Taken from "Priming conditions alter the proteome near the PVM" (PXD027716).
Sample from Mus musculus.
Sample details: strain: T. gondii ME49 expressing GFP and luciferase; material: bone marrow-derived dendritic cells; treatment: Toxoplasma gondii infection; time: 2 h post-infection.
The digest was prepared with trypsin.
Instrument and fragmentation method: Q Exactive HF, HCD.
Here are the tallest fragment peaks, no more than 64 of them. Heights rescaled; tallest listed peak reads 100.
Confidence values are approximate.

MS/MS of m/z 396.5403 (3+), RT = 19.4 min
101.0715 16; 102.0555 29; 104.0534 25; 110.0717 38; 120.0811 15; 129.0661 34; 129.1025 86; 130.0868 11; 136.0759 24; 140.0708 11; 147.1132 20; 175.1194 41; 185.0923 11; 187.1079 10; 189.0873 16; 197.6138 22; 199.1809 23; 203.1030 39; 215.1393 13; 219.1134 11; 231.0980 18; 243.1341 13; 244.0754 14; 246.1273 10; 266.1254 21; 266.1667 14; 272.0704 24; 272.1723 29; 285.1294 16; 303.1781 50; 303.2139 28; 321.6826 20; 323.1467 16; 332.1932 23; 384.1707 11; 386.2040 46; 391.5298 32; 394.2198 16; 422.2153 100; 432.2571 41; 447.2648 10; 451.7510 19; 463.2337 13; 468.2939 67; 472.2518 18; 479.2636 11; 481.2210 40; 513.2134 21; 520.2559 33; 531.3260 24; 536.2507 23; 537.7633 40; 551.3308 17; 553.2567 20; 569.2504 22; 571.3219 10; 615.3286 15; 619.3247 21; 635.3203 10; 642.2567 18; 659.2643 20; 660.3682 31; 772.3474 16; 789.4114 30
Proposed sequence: TEDVKM(+15.99)PVPR [98%]
Bond coverage: 5 of 9 | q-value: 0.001 | Protein: WD repeat- and FYVE domain-containing protein 4 (Wdfy4, E9Q2M9) | Species: Mus musculus
Labelled peaks:
101.0715 16 ?; 102.0555 29 imm E; 104.0534 25 imm M; 110.0717 38 ?; 120.0811 15 ?; 129.0661 34 ?; 129.1025 86 ?; 130.0868 11 ?; 136.0759 24 ?; 140.0708 11 ?; 147.1132 20 ?; 175.1194 41 y1; 185.0923 11 ?; 187.1079 10 ?; 189.0873 16 ?; 197.6138 22 ?; 199.1809 23 ?; 203.1030 39 a2; 215.1393 13 ?; 219.1134 11 ?; 231.0980 18 b2; 243.1341 13 ?; 244.0754 14 ?; 246.1273 10 ?; 266.1254 21 ?; 266.1667 14 ?; 272.0704 24 ?; 272.1723 29 y2; 285.1294 16 ?; 303.1781 50 ?; 303.2139 28 ?; 321.6826 20 ?; 323.1467 16 ?; 332.1932 23 ?; 384.1707 11 ?; 386.2040 46 ?; 391.5298 32 ?; 394.2198 16 ?; 422.2153 100 ?; 432.2571 41 ?; 447.2648 10 y8-CH4SO 2+; 451.7510 19 ?; 463.2337 13 ?; 468.2939 67 y4; 472.2518 18 ?; 479.2636 11 y8 2+; 481.2210 40 ?; 513.2134 21 ?; 520.2559 33 ?; 531.3260 24 ?; 536.2507 23 ?; 537.7633 40 ?; 551.3308 17 y5-CH4SO; 553.2567 20 ?; 569.2504 22 ?; 571.3219 10 ?; 615.3286 15 y5; 619.3247 21 ?; 635.3203 10 ?; 642.2567 18 ?; 659.2643 20 ?; 660.3682 31 ?; 772.3474 16 ?; 789.4114 30 ?
Apparently also in the isolation window: QC(+57.02)IEEVEKR, charge 3, m/z 397.53; its peaks: y2 303.2139, y3 432.2571, y4 531.3260, y5 660.3682, y6 789.4114